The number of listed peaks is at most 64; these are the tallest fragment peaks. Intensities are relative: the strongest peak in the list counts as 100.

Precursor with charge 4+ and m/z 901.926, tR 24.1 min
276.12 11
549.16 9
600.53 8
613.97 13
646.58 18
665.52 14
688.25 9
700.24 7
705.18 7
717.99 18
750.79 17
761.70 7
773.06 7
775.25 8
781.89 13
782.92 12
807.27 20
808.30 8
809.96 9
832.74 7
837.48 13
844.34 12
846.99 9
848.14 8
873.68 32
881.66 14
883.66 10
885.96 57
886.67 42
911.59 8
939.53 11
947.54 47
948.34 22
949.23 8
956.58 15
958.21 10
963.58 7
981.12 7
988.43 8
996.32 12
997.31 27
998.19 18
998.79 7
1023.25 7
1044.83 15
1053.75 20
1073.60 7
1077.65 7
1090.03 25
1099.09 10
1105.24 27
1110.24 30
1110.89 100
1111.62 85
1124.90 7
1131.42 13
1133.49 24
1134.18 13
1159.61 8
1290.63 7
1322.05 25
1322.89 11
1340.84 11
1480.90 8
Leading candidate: DVM(ox)QNHLLQMLC(cam)LVAMEKPASTN(deam)SDDVRDEK
How sure: 0.45
Next best: DVMQNHLLQM(ox)LC(cam)LVAMEKPASTN(deam)SDDVRDEK 0.35
Positional isomers that this scan does not fully resolve.
Measured neutral mass: 3603.675 Da
Explained peaks (best match):
276.12 11 y2
549.16 9 n/a
600.53 8 n/a
613.97 13 b10(2+)
646.58 18 y5
665.52 14 n/a
688.25 9 n/a
700.24 7 n/a
705.18 7 n/a
717.99 18 y13(2+)
750.79 17 n/a
761.70 7 n/a
773.06 7 n/a
775.25 8 n/a
781.89 13 y14(2+)
782.92 12 n/a
807.27 20 b13(2+)
808.30 8 n/a
809.96 9 n/a
832.74 7 n/a
837.48 13 n/a
844.34 12 n/a
846.99 9 n/a
848.14 8 n/a
873.68 32 n/a
881.66 14 b23(3+)
883.66 10 n/a
885.96 57 n/a
886.67 42 n/a
911.59 8 n/a
939.53 11 n/a
947.54 47 y17(2+)
948.34 22 n/a
949.23 8 n/a
956.58 15 n/a
958.21 10 n/a
963.58 7 y8
981.12 7 n/a
988.43 8 n/a
996.32 12 n/a
997.31 27 y18(2+)
998.19 18 n/a
998.79 7 n/a
1023.25 7 n/a
1044.83 15 n/a
1053.75 20 y19(2+)
1073.60 7 n/a
1077.65 7 n/a
1090.03 25 n/a
1099.09 10 n/a
1105.24 27 n/a
1110.24 30 n/a
1110.89 100 b29(3+)
1111.62 85 n/a
1124.90 7 n/a
1131.42 13 n/a
1133.49 24 y20(2+)
1134.18 13 n/a
1159.61 8 n/a
1290.63 7 n/a
1322.05 25 b23(2+)
1322.89 11 n/a
1340.84 11 n/a
1480.90 8 n/a

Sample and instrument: Organism(s): Homo sapiens. Recorded for this sample: strain: HEK293T; material: Flag-immunopurified G6PD from cells; genotype: G6PD site-specific acetyl-lysine K95; extract: in-gel trypsin digest of G6PD band. Peptides were produced with trypsin as the protease. The peptide ions were fragmented by CID; the mass spectrometer was LTQ Orbitrap. Fragment m/z values are accurate only to about 0.5.